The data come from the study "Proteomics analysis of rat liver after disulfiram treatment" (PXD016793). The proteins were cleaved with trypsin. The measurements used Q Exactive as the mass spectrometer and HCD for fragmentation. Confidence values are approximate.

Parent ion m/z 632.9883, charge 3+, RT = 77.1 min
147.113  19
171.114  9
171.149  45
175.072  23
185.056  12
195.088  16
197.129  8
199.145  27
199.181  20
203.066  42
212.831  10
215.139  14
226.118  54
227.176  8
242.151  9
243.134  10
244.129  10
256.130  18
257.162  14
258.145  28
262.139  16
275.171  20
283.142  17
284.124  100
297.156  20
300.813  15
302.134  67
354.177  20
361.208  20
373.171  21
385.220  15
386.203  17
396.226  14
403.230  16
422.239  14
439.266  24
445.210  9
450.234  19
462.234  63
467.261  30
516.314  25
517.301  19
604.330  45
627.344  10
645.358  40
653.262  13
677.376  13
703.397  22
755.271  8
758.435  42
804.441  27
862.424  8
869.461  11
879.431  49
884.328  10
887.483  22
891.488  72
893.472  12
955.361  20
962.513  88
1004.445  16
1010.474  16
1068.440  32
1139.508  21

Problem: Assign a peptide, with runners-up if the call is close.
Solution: {"LLGHQQSDMELEIQQK": "99%"}

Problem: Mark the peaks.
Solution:
m/z 147.113: y1
m/z 199.181: a2
m/z 227.176: b2
m/z 257.162: y2-18
m/z 258.145: y2-17
m/z 275.171: y2
m/z 385.220: y3-18
m/z 386.203: y3-17
m/z 403.230: y3
m/z 516.314: y4
m/z 627.344: y5-18
m/z 645.358: y5
m/z 677.376: b6
m/z 758.435: y6
m/z 879.431: b8
m/z 887.483: y7
m/z 1010.474: b9
m/z 1139.508: b10
Further peaks fit a co-eluting peptide: DSVASTVSGVVDK (2+), giving b2 203.066, y2 262.139, b3 302.134, y3 361.208, b4 373.171, y5 517.301, y6 604.330, y7 703.397, y8 804.441, y10 962.513